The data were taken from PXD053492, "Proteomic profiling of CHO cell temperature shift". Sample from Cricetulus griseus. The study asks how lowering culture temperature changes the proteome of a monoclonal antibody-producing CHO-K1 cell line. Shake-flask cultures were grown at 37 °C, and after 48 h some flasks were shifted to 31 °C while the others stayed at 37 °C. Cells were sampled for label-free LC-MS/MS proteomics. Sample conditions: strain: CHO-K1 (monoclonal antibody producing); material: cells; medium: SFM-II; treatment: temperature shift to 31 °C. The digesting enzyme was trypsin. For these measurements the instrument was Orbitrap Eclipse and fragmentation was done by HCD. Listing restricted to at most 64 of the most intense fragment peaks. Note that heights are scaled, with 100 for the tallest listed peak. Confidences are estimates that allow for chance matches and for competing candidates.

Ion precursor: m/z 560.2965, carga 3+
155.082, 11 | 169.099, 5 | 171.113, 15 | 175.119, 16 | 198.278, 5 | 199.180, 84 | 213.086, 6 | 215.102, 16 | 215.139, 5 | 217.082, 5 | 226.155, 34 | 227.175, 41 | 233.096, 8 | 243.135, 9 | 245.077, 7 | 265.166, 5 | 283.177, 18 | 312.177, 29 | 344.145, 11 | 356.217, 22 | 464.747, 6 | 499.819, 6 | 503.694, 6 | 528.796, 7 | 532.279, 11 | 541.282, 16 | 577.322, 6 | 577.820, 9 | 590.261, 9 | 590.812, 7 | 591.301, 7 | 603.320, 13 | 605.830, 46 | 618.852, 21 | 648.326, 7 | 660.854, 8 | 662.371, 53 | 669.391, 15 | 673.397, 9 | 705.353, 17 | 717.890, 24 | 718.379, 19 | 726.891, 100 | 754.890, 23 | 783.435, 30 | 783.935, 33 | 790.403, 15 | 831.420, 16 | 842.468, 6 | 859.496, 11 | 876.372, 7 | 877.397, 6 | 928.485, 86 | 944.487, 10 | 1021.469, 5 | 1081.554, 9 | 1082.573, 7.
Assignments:
175.119,y(1)
312.177,y(2)
590.261,y(4)
831.420,y(6)
944.487,y(7)
1081.554,y(8)
541.282,y(8)^2
590.812,y(9)^2
648.326,y(10)^2
705.353,y(11)^2
754.890,y(12)^2
790.403,y(13)^2
171.113,b(2)
Sequence: VAVNDVHLLQYN(deam)HR
Confidence: 85%
Modified residues: deamidation on N12
Formula: C74H115N23O22
Share of listed intensity explained: 18%
Cleavages seen: 11 of 13
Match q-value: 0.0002